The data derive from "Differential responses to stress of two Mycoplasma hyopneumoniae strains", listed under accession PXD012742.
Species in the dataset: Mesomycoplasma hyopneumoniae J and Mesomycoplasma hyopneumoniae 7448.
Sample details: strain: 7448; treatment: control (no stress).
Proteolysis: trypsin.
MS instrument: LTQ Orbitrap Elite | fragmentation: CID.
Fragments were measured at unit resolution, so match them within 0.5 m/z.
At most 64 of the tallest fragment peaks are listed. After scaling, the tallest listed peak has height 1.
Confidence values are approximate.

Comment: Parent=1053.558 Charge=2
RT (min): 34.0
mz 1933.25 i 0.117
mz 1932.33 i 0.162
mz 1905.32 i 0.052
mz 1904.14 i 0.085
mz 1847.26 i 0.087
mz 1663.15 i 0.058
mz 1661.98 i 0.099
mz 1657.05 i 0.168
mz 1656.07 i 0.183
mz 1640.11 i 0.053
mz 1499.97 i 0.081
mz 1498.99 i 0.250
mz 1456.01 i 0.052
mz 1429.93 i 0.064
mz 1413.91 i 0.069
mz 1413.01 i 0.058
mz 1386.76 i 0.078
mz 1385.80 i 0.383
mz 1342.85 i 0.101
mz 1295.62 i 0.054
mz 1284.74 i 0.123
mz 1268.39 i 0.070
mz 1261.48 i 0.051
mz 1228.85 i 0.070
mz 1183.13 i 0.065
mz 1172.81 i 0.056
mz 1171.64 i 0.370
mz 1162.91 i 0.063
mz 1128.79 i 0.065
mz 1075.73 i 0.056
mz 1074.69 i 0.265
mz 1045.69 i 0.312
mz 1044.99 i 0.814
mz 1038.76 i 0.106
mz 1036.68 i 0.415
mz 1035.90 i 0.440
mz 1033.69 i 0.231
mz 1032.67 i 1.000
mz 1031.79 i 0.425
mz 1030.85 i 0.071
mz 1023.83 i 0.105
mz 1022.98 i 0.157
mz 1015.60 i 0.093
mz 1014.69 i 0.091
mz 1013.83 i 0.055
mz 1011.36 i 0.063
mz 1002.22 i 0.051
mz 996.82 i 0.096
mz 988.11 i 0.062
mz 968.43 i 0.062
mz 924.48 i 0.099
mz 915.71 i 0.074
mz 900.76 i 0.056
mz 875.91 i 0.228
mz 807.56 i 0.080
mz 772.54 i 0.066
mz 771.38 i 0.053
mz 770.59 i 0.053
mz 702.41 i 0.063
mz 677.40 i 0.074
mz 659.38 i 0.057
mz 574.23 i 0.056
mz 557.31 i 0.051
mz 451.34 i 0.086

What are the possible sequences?
NQNAYLTIRPQINEYLR
ID confidence: 0.99

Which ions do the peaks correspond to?
451.34 y3, 574.23 b5-NH3, 677.40 y5-NH3, 807.56 y6, 875.91 y14²⁺, 900.76 b8-H2O, 996.82 y16²⁺, 1014.69 y8-H2O, 1015.60 y8-NH3, 1032.67 y8, 1033.69 y8 13C, 1044.99 p-H2O²⁺, 1074.69 b9, 1075.73 b9 13C, 1171.64 b10, 1172.81 b10 13C, 1284.74 y10-NH3, 1385.80 y11-NH3, 1386.76 y11-NH3 13C, 1413.01 b12, 1498.99 y12-NH3 or a13, 1656.07 b14, 1657.05 b14 13C, 1661.98 y13-NH3, 1663.15 y13-NH3 13C, 1904.14 a16, 1932.33 b16, 1933.25 b16 13C

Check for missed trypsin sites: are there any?
Count: 0.

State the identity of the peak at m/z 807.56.
At m/z 807.56: y6, corresponding to the last 6 residues (INEYLR), charge 1+.

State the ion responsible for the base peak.
You are looking at y8 at m/z 1032.67, which corresponds to the last 8 residues (PQINEYLR), charge 1+.